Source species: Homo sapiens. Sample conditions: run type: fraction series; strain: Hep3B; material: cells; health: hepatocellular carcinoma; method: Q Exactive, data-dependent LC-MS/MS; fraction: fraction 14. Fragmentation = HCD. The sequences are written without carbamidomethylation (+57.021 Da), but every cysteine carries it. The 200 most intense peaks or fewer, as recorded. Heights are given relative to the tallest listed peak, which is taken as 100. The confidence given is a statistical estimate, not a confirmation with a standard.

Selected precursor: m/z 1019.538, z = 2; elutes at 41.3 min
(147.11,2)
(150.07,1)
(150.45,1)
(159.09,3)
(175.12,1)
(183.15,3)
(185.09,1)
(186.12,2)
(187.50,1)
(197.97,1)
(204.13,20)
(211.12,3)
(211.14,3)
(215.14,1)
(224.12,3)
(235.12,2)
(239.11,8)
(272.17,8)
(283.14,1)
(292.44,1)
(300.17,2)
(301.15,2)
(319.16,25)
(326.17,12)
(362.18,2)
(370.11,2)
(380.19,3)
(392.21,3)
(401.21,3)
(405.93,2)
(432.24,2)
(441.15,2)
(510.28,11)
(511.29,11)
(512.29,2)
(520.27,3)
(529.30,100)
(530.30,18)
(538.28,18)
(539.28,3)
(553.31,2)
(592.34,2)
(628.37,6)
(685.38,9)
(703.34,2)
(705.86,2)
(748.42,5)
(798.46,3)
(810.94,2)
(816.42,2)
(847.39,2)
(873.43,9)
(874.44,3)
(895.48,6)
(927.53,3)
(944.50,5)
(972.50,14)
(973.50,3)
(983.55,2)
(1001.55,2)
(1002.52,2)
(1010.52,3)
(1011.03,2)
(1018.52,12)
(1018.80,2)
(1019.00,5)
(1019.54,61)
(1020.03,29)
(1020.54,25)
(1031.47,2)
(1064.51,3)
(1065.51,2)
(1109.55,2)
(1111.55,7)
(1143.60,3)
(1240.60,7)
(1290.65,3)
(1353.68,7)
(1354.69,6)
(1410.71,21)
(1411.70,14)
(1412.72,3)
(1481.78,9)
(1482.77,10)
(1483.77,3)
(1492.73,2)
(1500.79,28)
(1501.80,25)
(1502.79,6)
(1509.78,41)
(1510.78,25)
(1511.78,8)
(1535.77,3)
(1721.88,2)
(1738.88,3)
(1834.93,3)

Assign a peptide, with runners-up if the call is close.
1. WITHPLFSEELGVPIDGK | 99%

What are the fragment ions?
147.11: y1
159.09: Imm-W
183.15: int. PL-CO
186.12: y2-H2O
204.13: y2
211.12: int. TH-CO
211.14: int. PL
215.14: int. IT
235.12: int. HP
239.11: int. TH
272.17: a2
300.17: b2
301.15: y3-H2O
319.16: y3
326.17: int. PID
401.21: b3
432.24: y4
510.28: a4
520.27: b4-H2O
529.30: y5
530.30: y5 13C
538.28: b4
539.28: b4 13C
628.37: y6
685.38: y7
705.86: b12++
748.42: b6
798.46: y8
895.48: b7
927.53: y9
1010.52: parent-H2O++
1011.03: parent-H2O++ 13C
1019.54: parent++
1020.03: parent++ 13C
1020.54: parent++ 13C2
1111.55: b9
1143.60: y11
1240.60: b10
1290.65: y12
1353.68: b11
1354.69: b11 13C
1410.71: b12
1411.70: b12 13C
1412.72: b12 13C2
1481.78: a13
1482.77: y14-H2O
1483.77: y14-H2O 13C
1500.79: y14
1501.80: y14 13C
1502.79: y14 13C2
1509.78: b13
1510.78: b13 13C
1511.78: b13 13C2
1721.88: y16-NH3
1738.88: y16
1834.93: b16

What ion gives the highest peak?
m/z 529.30 is y5: the last 5 residues (PIDGK), charge 1+.